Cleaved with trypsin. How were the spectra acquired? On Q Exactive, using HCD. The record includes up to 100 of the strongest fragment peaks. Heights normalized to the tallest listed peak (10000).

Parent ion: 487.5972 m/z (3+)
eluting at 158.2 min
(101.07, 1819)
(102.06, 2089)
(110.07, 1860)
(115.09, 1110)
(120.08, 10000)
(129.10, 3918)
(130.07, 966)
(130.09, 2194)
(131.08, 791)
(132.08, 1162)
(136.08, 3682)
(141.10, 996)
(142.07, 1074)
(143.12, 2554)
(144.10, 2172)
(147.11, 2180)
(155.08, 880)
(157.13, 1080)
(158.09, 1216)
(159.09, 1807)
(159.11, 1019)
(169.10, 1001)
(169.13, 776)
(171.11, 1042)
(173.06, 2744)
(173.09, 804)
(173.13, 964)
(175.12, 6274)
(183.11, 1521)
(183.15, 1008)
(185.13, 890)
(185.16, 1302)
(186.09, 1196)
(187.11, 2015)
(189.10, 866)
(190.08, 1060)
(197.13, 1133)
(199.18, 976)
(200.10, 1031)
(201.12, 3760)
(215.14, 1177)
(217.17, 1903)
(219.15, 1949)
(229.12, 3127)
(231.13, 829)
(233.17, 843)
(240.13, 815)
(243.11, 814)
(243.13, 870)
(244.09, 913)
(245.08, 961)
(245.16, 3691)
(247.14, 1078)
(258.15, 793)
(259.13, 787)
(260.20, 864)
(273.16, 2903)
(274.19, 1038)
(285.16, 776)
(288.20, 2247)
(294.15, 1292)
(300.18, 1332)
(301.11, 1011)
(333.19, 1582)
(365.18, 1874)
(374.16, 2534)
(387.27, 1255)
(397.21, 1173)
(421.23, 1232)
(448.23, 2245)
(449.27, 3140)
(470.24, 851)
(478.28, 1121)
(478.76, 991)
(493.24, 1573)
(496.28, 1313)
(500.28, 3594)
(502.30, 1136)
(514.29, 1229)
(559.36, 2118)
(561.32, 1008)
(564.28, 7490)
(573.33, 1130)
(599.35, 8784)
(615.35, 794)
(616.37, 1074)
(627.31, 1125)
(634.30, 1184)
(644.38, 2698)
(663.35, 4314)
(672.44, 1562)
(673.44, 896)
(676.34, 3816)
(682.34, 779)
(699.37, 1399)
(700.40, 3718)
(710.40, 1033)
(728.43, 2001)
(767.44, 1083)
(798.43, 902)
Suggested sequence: LDVSVANVVAQAM(+15.99)K (firm)
Modifications: oxidation on M13
Chemical formula: C62H109N17O21S
Monoisotopic mass: 1459.7705 Da
Error: -0.5 ppm
Backbone bonds with an ion: 9 of 13
Neutral mass: 1459.770 Da
Order taken from the database: L1-D2, V3-V5, A6-N7
Peak assignments: 147.11: y1 | 294.15: y2 | 365.18: y3 | 493.24: y4 | 564.28: y5 | 663.35: y6 | 229.12: b2 | 514.29: b5 | 699.37: b7 | 798.43: b8 | 129.10: y1-18 | 130.09: y1-17 | 500.28: y5-64 | 599.35: y6-64 | 397.21: b4-18 | 496.28: b5-18 | 682.34: b7-17 | 201.12: a2 | 101.07: immonium Q